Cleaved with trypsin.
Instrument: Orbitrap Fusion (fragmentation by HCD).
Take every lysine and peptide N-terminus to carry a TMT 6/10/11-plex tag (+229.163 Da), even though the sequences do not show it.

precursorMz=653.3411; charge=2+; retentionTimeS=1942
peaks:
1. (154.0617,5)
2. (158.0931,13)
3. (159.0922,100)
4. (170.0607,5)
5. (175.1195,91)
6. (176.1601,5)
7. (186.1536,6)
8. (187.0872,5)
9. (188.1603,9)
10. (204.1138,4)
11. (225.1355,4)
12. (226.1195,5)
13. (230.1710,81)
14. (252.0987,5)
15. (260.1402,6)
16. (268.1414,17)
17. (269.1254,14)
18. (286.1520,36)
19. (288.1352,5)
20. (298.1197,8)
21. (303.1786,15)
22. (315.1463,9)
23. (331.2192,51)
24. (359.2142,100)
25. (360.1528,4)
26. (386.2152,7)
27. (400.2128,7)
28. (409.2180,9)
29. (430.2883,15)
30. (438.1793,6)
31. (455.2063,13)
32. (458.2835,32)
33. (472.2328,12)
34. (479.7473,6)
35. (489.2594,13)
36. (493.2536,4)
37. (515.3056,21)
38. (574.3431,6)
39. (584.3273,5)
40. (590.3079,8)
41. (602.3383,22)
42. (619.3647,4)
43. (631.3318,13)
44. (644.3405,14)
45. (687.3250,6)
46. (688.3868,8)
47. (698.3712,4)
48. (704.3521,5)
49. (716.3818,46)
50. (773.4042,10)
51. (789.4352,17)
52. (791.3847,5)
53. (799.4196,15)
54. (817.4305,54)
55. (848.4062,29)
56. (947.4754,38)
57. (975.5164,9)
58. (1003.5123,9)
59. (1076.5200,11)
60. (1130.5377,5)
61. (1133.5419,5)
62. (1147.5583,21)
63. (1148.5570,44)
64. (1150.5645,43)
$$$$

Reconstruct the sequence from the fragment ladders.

Precursor m/z = 653.3411, charge = 2+, neutral mass = 1304.668 Da.

y series (read from the C-terminus; start 19.018, water plus a proton):
y1 175.1195: +156.1017 = R
y2 303.1786: +128.0591 = Q
y3 489.2594: +186.0808 = W
y4 590.3079: +101.0485 = T
y5 704.3521: +114.0442 = N
y6 791.3847: +87.0326 = S
y7 848.4062: +57.0215 = G
y8 947.4754: +99.0692 = V
Last y ion to MH+: 358.20 = E with the terminal +229.16

Reading from the N-terminal end, the b series starts at a proton (1.007):
b1 359.2142: +358.2069 = E with the terminal +229.16
b2 458.2835: +99.0693 = V
b3 515.3056: +57.0221 = G
b4 602.3383: +87.0327 = S
b5 716.3818: +114.0435 = N
b6 817.4305: +101.0487 = T
b7 1003.5123: +186.0818 = W
How far from the last b ion to MH+ minus water? 284.15 = perhaps Q + R (order unknown)

Result: EVGSNTWQR, 1304.668 Da (calculated).

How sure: very strong
Peak annotations:
b1: 359.2142
imm. W: 159.0922
y1: 175.1195
intact tag: 230.1710
b6: 817.4305
a1: 331.2192
b5: 716.3818
y8: 947.4754
y2-NH3: 286.1520
b2: 458.2835
y7: 848.4062
b4: 602.3383
b3: 515.3056
a6: 789.4352
a2: 430.2883
y2: 303.1786
b6-H2O: 799.4196
precursor-H2O(2+): 644.3405
y1-NH3: 158.0931
y3: 489.2594
y3-NH3: 472.2328
WQ internal: 315.1463
a7: 975.5164
b7: 1003.5123
a5: 688.3868
y4: 590.3079
y5-NH3: 687.3250
a4: 574.3431
TW-CO internal: 260.1402
TW internal: 288.1352
y6: 791.3847
y5: 704.3521
b4-H2O: 584.3273
b5-H2O: 698.3712
GSNT internal: 360.1528